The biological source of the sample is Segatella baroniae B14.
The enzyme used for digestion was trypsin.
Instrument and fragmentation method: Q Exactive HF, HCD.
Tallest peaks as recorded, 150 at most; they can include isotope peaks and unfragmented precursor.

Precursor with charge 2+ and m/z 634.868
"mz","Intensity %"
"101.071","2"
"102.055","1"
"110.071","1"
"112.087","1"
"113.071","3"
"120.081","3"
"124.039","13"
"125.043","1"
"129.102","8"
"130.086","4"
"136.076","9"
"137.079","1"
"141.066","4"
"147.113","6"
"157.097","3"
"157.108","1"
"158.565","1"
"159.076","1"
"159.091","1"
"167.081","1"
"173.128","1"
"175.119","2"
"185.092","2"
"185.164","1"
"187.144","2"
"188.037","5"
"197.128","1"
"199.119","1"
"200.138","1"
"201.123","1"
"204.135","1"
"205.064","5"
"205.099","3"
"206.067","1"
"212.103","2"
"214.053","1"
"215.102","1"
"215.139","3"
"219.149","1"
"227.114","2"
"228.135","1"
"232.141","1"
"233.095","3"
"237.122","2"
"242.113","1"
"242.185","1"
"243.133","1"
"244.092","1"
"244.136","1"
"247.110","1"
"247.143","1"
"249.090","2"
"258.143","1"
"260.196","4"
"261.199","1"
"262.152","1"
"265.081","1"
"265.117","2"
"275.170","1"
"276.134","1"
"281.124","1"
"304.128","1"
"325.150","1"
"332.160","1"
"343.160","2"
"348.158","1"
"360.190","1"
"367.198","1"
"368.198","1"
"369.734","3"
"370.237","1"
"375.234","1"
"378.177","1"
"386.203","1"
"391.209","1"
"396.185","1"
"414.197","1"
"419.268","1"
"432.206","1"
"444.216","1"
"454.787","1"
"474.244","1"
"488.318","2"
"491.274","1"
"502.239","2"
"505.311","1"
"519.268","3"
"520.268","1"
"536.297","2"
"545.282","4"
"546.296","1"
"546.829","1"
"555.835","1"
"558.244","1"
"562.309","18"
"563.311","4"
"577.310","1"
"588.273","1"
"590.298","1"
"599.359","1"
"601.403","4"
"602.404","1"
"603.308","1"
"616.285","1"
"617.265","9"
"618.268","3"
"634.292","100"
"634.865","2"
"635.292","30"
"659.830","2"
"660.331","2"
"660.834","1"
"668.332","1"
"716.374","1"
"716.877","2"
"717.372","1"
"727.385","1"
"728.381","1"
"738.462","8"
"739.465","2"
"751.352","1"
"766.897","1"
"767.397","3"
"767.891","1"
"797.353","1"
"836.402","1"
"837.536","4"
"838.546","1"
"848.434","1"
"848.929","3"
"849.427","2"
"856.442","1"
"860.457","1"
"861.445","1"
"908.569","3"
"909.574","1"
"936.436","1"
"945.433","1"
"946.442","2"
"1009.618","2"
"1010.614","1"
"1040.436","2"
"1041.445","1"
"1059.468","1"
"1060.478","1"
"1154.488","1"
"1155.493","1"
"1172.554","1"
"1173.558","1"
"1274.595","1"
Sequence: ASTTAVHLLLSR
Confidence: 0.99
Formula: C55H97N17O17
Matched intensity: 15%
Protein's organism: Segatella baroniae
Interpreted peaks:
m/z 175.119: y1
m/z 262.152: y2
m/z 375.234: y3
m/z 488.318: y4
m/z 601.403: y5
m/z 738.462: y6
m/z 369.734: y6++
m/z 837.536: y7
m/z 419.268: y7++
m/z 908.569: y8
m/z 454.787: y8++
m/z 1009.618: y9
m/z 505.311: y9++
m/z 555.835: y10++
m/z 599.359: y11++
m/z 159.076: b2
m/z 432.206: b5
m/z 668.332: b7
m/z 391.209: b8++
m/z 157.108: y1-H2O
m/z 546.829: y10-H2O++
m/z 141.066: b2-H2O
m/z 242.113: b3-H2O
m/z 343.160: b4-H2O
m/z 414.197: b5-H2O
m/z 634.865: p++
m/z 110.071: imm. H
m/z 112.087: imm. R-NH3
m/z 370.237: y6++ isotope
m/z 602.404: y5 isotope
m/z 739.465: y6 isotope
m/z 838.546: y7 isotope
m/z 909.574: y8 isotope
m/z 1010.614: y9 isotope